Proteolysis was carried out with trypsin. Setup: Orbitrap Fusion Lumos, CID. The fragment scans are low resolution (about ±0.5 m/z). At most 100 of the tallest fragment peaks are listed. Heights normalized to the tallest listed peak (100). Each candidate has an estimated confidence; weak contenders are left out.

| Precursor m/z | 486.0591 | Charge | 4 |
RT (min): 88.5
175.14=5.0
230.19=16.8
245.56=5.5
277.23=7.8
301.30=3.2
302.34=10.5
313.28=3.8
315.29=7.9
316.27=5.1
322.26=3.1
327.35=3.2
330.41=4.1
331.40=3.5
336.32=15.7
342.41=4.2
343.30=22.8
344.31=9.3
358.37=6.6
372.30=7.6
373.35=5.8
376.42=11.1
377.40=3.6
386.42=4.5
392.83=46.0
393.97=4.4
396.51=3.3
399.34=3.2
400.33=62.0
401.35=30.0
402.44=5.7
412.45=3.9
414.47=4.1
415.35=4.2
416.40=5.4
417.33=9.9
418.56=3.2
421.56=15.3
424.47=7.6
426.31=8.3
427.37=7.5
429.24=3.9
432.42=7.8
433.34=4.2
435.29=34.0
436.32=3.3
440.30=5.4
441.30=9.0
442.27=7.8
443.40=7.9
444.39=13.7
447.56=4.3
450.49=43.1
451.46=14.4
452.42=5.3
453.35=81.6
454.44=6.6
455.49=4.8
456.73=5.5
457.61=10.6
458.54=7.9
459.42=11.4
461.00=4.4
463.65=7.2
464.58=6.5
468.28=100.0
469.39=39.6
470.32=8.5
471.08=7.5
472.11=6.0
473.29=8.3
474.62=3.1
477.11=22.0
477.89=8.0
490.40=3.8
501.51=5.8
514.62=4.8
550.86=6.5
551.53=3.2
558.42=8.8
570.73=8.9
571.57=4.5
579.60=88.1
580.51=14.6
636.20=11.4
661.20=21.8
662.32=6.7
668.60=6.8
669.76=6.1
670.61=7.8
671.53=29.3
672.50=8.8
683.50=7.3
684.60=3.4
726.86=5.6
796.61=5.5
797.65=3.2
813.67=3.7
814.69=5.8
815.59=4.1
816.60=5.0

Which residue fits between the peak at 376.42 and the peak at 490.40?
The difference is 113.98, which corresponds to asparagine (N), residue mass 114.04.

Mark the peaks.
376.42 = y1 +K(+229.16); 490.40 = y2 +N; 302.34 = y3^2 +I; 579.60 = y9^2; 636.20 = y10^2 +L; 343.30 = b1 +(+229.16)-L; 558.42 = b3 +SQ; 671.53 = b4 +L; 473.29 = y2-17; 661.20 = b11-18^2; 377.40 = y1+i; 672.50 = b4+i

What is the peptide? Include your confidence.
(+229.16)-LSQLLGVSPTLINK(+229.16)
Probability correct: 99%

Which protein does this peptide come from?
Transcriptional regulator, XRE family (Synpcc7942_0077, Q31S60), residues 48 to 61.

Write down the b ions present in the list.
b1, b3 and b4.